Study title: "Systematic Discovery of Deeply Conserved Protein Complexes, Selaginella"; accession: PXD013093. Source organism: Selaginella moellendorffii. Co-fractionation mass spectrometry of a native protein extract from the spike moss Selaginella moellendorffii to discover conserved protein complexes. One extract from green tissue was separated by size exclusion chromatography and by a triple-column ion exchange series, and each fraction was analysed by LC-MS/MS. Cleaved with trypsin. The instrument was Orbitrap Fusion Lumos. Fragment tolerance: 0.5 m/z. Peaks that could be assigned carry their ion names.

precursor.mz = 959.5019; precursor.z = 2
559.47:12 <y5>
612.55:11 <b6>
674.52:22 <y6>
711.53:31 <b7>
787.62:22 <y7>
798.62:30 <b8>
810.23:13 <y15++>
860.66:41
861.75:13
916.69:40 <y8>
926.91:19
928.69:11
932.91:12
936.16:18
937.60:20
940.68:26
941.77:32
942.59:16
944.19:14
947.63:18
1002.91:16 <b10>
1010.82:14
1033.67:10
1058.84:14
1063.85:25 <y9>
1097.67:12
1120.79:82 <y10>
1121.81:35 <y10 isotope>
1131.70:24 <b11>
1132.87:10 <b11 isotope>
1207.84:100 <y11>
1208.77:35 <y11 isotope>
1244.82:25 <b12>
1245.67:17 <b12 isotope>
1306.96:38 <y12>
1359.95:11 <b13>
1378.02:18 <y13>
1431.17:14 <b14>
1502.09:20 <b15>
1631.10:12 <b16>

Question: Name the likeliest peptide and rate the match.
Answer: DALLQAVSGFELDAAELR
Match probability: 0.99